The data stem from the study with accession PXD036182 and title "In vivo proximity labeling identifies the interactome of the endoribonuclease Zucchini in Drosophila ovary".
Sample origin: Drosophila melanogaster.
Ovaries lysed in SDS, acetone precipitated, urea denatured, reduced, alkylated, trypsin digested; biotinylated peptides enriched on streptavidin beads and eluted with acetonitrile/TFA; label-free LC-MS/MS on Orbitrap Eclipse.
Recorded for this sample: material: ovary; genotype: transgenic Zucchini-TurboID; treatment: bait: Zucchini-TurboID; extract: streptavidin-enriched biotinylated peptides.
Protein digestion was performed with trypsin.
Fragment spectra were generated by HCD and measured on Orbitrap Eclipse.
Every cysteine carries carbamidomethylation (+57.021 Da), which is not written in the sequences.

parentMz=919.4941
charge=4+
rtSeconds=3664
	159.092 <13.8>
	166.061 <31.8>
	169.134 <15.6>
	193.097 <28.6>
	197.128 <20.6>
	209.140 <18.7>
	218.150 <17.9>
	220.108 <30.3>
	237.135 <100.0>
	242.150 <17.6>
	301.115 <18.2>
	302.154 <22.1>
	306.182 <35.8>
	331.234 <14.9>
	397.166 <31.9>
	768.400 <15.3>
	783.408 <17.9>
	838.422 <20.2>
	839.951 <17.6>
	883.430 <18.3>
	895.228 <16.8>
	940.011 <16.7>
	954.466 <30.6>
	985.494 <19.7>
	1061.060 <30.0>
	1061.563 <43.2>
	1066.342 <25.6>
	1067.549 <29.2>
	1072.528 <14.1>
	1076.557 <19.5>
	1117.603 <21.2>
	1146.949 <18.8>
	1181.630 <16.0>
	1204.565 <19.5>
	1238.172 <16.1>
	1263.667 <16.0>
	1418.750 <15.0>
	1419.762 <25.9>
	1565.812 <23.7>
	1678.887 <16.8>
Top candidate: VHCLNTLFSKLQINQSIIFCNSTQRVELLAK
Probability correct: 99%
Formula: C162H268N46O47S2; Share of listed intensity explained: 54%; Bond coverage: 15 of 30; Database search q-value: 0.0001; Protein's organism: Drosophila melanogaster; Precursor neutral mass: 3673.947 Da
Ions assigned: 209.14 = a2; 218.15 = y2; 237.14 = b2; 242.15 = LQ internal; 331.23 = y3; 397.17 = b3; 783.41 = y13 2+; 838.42 = b7; 839.95 = y14 2+; 940.01 = y16 2+; 985.49 = b8; 1061.06 = y18 2+; 1061.56 = y18 2+ isotope; 1072.53 = b9; 1117.60 = y19 2+; 1146.95 = y29 3+; 1181.63 = y20 2+; 1238.17 = y21 2+; 1418.75 = y12; 1565.81 = y13; 1678.89 = y14